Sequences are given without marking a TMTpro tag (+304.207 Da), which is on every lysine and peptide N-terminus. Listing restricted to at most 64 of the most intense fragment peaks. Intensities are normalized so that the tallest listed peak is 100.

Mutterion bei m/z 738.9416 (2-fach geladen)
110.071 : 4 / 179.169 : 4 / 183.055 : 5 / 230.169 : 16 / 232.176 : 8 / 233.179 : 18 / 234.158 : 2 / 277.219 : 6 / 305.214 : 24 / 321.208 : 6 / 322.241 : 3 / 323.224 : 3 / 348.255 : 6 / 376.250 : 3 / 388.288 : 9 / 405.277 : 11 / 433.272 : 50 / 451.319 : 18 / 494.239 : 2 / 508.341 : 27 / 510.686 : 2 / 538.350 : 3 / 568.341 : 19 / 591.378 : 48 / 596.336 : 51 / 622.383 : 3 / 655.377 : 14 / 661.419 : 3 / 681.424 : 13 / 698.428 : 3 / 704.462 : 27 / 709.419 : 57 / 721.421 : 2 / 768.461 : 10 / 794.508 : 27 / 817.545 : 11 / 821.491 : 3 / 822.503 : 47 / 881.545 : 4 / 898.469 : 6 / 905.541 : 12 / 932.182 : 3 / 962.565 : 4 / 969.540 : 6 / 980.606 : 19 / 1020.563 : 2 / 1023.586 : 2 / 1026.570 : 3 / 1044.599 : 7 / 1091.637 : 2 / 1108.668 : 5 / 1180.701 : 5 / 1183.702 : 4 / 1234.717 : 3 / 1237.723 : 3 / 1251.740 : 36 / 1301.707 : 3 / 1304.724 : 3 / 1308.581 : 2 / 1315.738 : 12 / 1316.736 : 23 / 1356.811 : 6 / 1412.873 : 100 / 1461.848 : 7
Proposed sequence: QYLIM(+15.99)GK 0.99
Mods: oxidation on M5 | Formula: C55[13C]14H115N11[15N]4O17S | Error: +1.3 ppm | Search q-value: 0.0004 | Order not shown by the fragments: none
Annotated peaks: {"451.319": "y1+", "508.341": "y2+", "655.377": "y3+", "768.461": "y4+", "881.545": "y5+", "1044.599": "y6+", "433.272": "b1+", "596.336": "b2+", "709.419": "b3+", "822.503": "b4+", "969.540": "b5+", "1026.570": "b6+", "591.378": "y3-CH4SO+", "704.462": "y4-CH4SO+", "817.545": "y5-CH4SO+", "980.606": "y6-CH4SO+", "905.541": "b5-CH4SO+", "962.565": "b6-CH4SO+", "405.277": "a1+", "568.341": "a2+", "681.424": "a3+", "794.508": "a4+", "305.214": "whole tag"}

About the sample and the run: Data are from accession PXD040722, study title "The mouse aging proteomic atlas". Sample: Mus musculus. Sample conditions: strain: C57BL/6J; genotype: wild type; mixed in run: ages 6, 15, 24 and 30 months. Protease for the digest: trypsin. The experiment used Orbitrap Fusion Lumos as its mass spectrometer.